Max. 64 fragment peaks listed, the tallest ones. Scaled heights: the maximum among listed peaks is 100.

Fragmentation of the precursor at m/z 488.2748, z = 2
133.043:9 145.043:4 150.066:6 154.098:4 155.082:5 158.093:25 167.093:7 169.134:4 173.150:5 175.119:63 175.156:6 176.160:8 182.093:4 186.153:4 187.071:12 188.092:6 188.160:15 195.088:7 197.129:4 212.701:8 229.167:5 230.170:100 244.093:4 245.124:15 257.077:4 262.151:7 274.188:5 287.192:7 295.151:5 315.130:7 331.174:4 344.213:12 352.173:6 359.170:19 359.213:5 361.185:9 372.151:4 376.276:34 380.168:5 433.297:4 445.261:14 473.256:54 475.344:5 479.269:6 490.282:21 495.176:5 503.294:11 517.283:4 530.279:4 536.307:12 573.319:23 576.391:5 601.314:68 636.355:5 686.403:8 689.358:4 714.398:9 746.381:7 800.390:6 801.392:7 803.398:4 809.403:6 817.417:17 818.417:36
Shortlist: {"[TMT6plex]-GGEQISR": "firm, 99%"}
Modifications: a TMT 6/10/11-plex tag on the N-terminus
Theoretical neutral mass: 974.5348 Da
Error: +0.3 ppm
Intensity explained: 54%
Bonds covered: 6 of 6
Assignments:
133.043 9 unassigned
145.043 4 unassigned
150.066 6 unassigned
154.098 4 unassigned
155.082 5 unassigned
158.093 25 y1-17
167.093 7 unassigned
169.134 4 unassigned
173.150 5 unassigned
175.119 63 y1
175.156 6 unassigned
176.160 8 unassigned
182.093 4 unassigned
186.153 4 unassigned
187.071 12 unassigned
188.092 6 unassigned
188.160 15 unassigned
195.088 7 unassigned
197.129 4 unassigned
212.701 8 unassigned
229.167 5 unassigned
230.170 100 tag ion
244.093 4 unassigned
245.124 15 y2-17
257.077 4 unassigned
262.151 7 y2
274.188 5 unassigned
287.192 7 b1
295.151 5 unassigned
315.130 7 internal GEQ
331.174 4 unassigned
344.213 12 b2
352.173 6 unassigned
359.170 19 unassigned
359.213 5 unassigned
361.185 9 unassigned
372.151 4 unassigned
376.276 34 unassigned
380.168 5 unassigned
433.297 4 unassigned
445.261 14 a3
473.256 54 b3
475.344 5 unassigned
479.269 6 parent-18^2+
490.282 21 unassigned
495.176 5 unassigned
503.294 11 y4
517.283 4 unassigned
530.279 4 unassigned
536.307 12 unassigned
573.319 23 a4
576.391 5 unassigned
601.314 68 b4
636.355 5 unassigned
686.403 8 a5
689.358 4 y6
714.398 9 b5
746.381 7 unassigned
800.390 6 unassigned
801.392 7 unassigned
803.398 4 unassigned
809.403 6 unassigned
817.417 17 unassigned
818.417 36 unassigned

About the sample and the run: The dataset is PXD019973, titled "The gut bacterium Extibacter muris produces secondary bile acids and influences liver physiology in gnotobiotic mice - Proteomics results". This one is from Mus musculus. Experimental condition: material: liver. Digestion protease: trypsin. Mass spectrometer: Q Exactive HF.